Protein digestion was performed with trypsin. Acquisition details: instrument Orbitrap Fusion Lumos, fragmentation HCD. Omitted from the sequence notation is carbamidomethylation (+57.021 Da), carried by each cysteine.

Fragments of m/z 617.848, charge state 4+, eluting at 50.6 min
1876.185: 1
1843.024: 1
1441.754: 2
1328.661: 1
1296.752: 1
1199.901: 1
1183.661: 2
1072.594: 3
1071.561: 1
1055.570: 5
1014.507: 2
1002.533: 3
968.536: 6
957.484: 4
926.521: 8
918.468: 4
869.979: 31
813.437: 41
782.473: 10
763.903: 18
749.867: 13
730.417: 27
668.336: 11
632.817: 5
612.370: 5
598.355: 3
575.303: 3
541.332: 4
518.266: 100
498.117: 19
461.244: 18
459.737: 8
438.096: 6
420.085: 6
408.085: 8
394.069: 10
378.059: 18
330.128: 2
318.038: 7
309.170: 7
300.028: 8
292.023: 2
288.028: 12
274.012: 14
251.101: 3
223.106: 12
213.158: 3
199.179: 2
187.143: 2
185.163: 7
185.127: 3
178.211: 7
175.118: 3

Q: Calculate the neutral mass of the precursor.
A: The m/z less the proton mass (1.00728), all multiplied by 4, is 2467.363 Da.

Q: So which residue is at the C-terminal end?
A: Arginine, written R.

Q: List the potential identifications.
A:
1) IALKDAGIDASKIDDVILVGGQTR (confidence 0.99)

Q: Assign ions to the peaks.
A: 175.118 [y1], 185.127 [b2], 185.163 [internal-VI-CO], 213.158 [internal-VI], 309.170 [y6++], 330.128 [internal-DDV], 461.244 [y4], 518.266 [y5], 541.332 [b5], 612.370 [b6], 730.417 [y7], 763.903 [b15++], 782.473 [b8], 813.437 [b16++], 869.979 [b17++], 926.521 [b18++], 968.536 [b10], 1055.570 [b11], 1183.661 [b12], 1296.752 [b13]

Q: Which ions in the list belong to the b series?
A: b2, b5, b6, b8, b10, b11, b12, b13, b15, b16, b17 and b18.

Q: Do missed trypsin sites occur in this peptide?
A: It contains 2, located after K4 and K12.

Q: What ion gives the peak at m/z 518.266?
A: m/z 518.266 is assigned as y5, that is, the last 5 residues (GGQTR), charge 1+.

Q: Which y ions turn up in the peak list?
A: y1, y4, y5, y6 and y7.